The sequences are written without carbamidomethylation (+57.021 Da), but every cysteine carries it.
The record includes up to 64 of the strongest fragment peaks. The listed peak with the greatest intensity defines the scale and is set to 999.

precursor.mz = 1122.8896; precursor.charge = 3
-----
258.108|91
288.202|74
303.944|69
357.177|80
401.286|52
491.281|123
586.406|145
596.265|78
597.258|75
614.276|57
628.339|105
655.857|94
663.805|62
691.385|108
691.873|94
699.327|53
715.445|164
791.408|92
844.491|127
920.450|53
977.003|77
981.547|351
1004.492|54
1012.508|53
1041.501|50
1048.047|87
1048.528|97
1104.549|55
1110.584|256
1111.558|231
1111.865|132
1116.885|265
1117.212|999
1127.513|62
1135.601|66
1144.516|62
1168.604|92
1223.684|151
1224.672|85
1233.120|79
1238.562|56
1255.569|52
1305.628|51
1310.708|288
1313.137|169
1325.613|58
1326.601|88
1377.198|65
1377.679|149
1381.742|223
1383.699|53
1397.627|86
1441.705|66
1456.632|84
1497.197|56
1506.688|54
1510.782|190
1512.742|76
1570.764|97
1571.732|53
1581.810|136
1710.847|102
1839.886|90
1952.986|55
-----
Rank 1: QVEQEKCELQAALEEAEASLEHEEGKILR
Reliability: 50%
Close rivals: QVEQEKCEIQAALEEAEASLEHEEGKILR 50%
Precursor neutral mass: 3365.647 Da
Peak assignments under the best match:
1117.212,prec-NH3^3
981.547,y8
1310.708,y11
1116.885,prec-H2O^3
1110.584,y9
1381.742,y12
1510.782,y13
1313.137,y23^2
715.445,y6
1223.684,y10
586.406,y5
1581.810,y14
844.491,y7
491.281,y8^2
691.385,y12^2
1710.847,y15
655.857,y11^2
1168.604,y21^2
791.408,y14^2
258.108,internal EQ
1839.886,y16
1326.601,b23^2
1048.047,y19^2
1397.627,b12-NH3
357.177,b3
1233.120,y22^2
596.265,b5-H2O
977.003,y17^2
597.258,b5-NH3
288.202,y2
1441.705,y25^2
1377.198,y24^2
663.805,b11-NH3^2
1144.516,b9
1127.513,b9-NH3
1325.613,b11-H2O
614.276,b5
1952.986,y17
699.327,b12-NH3^2
920.450,y16^2
1012.508,y18^2
1255.569,b10-NH3
401.286,y3

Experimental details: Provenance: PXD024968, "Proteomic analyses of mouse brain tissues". The origin of the sample is Mus musculus. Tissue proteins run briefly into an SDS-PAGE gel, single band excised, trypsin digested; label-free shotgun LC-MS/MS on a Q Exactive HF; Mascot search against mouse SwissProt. Proteins were subjected to digestion with trypsin. Fragmentation was carried out by HCD, with Q Exactive HF as the instrument.